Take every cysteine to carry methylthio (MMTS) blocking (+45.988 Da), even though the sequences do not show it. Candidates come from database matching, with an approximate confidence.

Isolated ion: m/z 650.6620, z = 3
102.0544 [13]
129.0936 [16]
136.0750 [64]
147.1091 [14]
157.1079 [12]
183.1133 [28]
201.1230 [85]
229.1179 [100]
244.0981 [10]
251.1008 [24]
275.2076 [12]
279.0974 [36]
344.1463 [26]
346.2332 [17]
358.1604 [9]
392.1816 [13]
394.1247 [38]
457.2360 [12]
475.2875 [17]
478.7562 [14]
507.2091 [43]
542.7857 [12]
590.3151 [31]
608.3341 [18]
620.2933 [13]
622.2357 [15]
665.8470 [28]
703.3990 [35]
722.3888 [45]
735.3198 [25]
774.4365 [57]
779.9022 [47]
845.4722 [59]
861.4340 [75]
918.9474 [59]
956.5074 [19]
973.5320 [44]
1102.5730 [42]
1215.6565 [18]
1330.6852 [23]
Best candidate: LDYDLDLEQAALDEAKK 99%
Chemical formula: C85H136N20O32
Calculated monoisotopic mass: 1948.9630 Da
Precursor error: +0.6 ppm
Matched intensity: 90%
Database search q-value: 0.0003
Measured neutral mass: 1948.964 Da
Assigned peaks: y2 at 275.2076, y4 at 475.2875, y5 at 590.3151, y6 at 703.3990, y7 at 774.4365, y8 at 845.4722, y9 at 973.5320, y10 at 1102.5730, y11 at 1215.6565, y11(2+) at 608.3341, y12 at 1330.6852, y12(2+) at 665.8470, y13(2+) at 722.3888, y14(2+) at 779.9022, y15(2+) at 861.4340, y16(2+) at 918.9474, b2 at 229.1179, b3 at 392.1816, b4 at 507.2091, b5 at 620.2933, b6 at 735.3198, y9-17 at 956.5074, y9-17(2+) at 478.7562, y10-18(2+) at 542.7857, a2 at 201.1230, int(DY-28) at 251.1008, int(DY) at 279.0974, int(DLD) at 344.1463, int(DLE) at 358.1604, int(DYD) at 394.1247, Imm-E at 102.0544, Imm-Y at 136.0750

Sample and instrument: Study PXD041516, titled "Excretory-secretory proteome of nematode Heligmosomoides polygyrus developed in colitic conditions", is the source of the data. This one is from Heligmosomoides polygyrus bakeri. L4 larvae collected 6 days post infection, cultured in vitro by sex; excretory-secretory proteins trypsin digested; LC-MS/MS on LTQ Orbitrap Elite (HCD); Mascot search against NCBInr Nematoda. Digested with trypsin. Which instrument? LTQ Orbitrap Elite.